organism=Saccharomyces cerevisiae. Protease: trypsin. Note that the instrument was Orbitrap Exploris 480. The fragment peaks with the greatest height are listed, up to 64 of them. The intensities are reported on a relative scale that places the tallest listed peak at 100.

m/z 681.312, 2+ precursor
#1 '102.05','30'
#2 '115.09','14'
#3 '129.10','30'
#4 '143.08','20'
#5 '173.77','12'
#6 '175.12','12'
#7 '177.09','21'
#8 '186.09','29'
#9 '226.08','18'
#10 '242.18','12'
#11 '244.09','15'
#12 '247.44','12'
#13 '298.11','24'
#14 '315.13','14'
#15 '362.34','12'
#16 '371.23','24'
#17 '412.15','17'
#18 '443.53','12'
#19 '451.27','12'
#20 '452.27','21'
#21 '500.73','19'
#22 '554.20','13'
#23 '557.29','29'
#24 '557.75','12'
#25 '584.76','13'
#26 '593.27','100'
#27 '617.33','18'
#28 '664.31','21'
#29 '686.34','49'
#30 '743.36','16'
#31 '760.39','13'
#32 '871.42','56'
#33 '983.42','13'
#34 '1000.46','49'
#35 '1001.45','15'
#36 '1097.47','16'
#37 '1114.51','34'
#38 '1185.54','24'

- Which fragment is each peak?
  102.05	imm(E)
115.09	int AA-CO
143.08	int AA
177.09	y2
186.09	int GQ
226.08	int EN-H2O
242.18	b2
244.09	int EN
315.13	int EGQ
371.23	b3
500.73	b9^2
557.29	b5
557.75	b10^2
584.76	b11-NH3^2
593.27	b11^2
686.34	b6
743.36	b7
871.42	b8
1000.46	b9
1097.47	b10-NH3
1114.51	b10
1185.54	b11

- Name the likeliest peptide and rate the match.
  * KLEDAEGQENAAS, 99%

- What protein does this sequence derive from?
  Single-stranded DNA-binding protein RIM1, mitochondrial (RIM1, P32445), residues 121 to 133.

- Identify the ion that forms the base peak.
  You are looking at b11^2 at m/z 593.27, which corresponds to the first 11 residues (KLEDAEGQENA), charge 2+.

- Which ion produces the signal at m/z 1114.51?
  At m/z 1114.51 the ion is b10, which denotes the first 10 residues (KLEDAEGQEN), charge 1+.

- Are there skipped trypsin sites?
  1, namely after K1.